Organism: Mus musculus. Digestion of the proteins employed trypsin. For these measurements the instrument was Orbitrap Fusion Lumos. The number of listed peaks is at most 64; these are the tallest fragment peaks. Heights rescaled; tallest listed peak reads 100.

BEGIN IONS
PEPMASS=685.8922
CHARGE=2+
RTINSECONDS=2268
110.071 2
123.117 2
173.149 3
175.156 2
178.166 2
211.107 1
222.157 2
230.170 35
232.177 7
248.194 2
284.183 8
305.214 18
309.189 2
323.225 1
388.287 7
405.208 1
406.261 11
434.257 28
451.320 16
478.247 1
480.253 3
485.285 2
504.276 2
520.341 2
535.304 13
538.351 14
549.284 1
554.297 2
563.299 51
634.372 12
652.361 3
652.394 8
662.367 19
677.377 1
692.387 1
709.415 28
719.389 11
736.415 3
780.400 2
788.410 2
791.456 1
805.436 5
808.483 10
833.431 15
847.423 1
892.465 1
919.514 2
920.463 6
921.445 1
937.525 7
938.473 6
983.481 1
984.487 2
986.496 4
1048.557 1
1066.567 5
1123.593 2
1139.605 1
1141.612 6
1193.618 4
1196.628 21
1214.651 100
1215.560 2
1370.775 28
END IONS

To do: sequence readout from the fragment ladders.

The precursor's neutral mass is 1369.770 Da, given m/z 685.8922 and charge 2+.

y series, read from the C-terminus, beginning at water plus a proton (19.018):
y1 451.320: +432.302 = K(+304.21)
y2 538.351: +87.031 = S
y3 652.394: +114.043 = N
y4 709.415: +57.021 = G
y5 808.483: +99.068 = V
y6 937.525: +129.042 = E
Subtract the last y ion from the whole peptide (MH+): 433.25 = E with the terminal +304.21

b ladder from the N-terminus, baseline proton = 1.007:
b1 434.257: +433.250 = E with the terminal +304.21
b2 563.299: +129.042 = E
b3 662.367: +99.068 = V
b4 719.389: +57.022 = G
b5 833.431: +114.042 = N
b6 920.463: +87.032 = S
Taking water and the last b ion from MH+ leaves 432.30 = K(+304.21)

The peptide assignment is (tmtpro)-EEVGNSK(tmtpro), for which the calculated mass is 1369.770 Da.

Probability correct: 99%
Peak annotations: y1 (451.320); y2 (538.351); y3 (652.394); y4 (709.415); y5 (808.483); y6 (937.525); b1 (434.257); b2 (563.299); b3 (662.367); b4 (719.389); b5 (833.431); b6 (920.463); y2-H2O (520.341); y4-NH3 (692.387); y5-NH3 (791.456); y6-H2O (919.514); a1 (406.261); a2 (535.304); a3 (634.372); a5 (805.436); a6 (892.465); precursor-NH3 2+ (677.377); precursor (1370.775); whole tag (305.214)